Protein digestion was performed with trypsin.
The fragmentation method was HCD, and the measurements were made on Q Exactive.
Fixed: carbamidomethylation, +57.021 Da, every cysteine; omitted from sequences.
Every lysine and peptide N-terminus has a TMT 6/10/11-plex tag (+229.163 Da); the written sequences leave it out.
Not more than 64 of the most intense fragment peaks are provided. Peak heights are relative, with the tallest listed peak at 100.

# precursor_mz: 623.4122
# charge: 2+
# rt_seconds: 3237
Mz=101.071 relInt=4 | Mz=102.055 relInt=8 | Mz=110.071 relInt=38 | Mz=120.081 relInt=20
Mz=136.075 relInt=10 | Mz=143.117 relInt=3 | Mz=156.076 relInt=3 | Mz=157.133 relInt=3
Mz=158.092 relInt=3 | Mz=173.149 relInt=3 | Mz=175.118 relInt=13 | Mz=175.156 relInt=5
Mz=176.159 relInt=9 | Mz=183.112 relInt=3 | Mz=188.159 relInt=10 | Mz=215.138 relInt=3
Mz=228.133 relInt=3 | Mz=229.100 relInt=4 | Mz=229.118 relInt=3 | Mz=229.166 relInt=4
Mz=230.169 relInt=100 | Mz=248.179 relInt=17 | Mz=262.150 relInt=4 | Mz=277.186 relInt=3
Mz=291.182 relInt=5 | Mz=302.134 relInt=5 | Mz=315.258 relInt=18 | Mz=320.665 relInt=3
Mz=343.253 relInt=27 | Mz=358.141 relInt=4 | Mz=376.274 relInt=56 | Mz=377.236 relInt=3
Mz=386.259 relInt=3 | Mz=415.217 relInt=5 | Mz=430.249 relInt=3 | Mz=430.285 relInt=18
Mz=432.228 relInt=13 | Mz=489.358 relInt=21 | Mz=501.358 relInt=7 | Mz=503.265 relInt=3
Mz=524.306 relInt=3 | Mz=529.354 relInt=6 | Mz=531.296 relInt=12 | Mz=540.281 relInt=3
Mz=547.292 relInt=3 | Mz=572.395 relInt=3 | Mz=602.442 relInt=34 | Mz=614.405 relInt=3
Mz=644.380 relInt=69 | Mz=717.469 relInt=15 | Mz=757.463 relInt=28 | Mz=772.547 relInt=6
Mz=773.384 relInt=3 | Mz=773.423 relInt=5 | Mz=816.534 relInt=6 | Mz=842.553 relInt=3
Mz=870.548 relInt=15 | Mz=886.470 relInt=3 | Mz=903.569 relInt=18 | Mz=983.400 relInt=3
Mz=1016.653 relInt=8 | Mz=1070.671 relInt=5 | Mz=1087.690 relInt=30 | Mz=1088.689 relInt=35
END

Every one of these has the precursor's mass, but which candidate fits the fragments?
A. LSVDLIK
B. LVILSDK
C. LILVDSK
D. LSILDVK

A: LSVDLIK.

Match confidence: very strong, 99%
Peak labels: int(DL) at 229.118, cleaved tag at 230.169, int(SVD) at 302.134, a1+ at 315.258, b1+ at 343.253, y1+ at 376.274, int(SVDL) at 415.217, b2+ at 430.285, y2+ at 489.358, a3+ at 501.358, b3+ at 529.354, y3+ at 602.442, prec-H2O++ at 614.405, b4+ at 644.380, y4+ at 717.469, b5+ at 757.463, y5+ at 816.534, a6+ at 842.553, b6+ at 870.548, y6+ at 903.569